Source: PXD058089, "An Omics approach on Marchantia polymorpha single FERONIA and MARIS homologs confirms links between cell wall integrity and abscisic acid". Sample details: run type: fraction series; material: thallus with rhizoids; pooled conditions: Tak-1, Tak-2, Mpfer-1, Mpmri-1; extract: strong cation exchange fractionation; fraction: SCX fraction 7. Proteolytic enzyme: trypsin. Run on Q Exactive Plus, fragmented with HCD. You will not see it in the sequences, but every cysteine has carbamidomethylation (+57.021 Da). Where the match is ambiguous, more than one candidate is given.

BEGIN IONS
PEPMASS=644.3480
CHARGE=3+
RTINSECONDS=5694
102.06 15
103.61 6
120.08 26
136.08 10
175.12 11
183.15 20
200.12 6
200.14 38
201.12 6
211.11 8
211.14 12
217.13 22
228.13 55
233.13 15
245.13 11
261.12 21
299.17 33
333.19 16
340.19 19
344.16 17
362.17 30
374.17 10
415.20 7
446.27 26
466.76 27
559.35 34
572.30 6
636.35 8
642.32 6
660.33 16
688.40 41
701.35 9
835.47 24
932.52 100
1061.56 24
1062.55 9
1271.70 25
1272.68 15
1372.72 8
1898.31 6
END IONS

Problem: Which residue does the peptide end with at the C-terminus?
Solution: Arginine [R].

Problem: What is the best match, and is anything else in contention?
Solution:
1. NLAPYTPIEPFEILSAR, probability 99%

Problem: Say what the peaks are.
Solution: 932.52 [y8] | 228.13 [b2] | 688.40 [y6] | 200.14 [a2] | 559.35 [y5] | 299.17 [b3] | 362.17 [internal PYT] | 466.76 [y8(2+)] | 446.27 [y4] | 120.08 [immonium F] | 1271.70 [y11] | 835.47 [y7] | 1061.56 [y9] | 217.13 [internal PF-28] | 261.12 [internal PY] | 183.15 [internal PI-28] | 340.19 [internal PIE] | 344.16 [internal PYT-18] | 660.33 [b6] | 333.19 [y3] | 102.06 [immonium E] | 233.13 [internal PY-28] | 211.14 [internal PI] | 245.13 [internal PF] | 175.12 [y1] | 136.08 [immonium Y] | 374.17 [internal EPF] | 701.35 [internal PYTPIE] | 211.11 [b2-17] | 636.35 [y11(2+)] | 572.30 [internal PYTPI] | 201.12 [internal LS] | 642.32 [b6-18]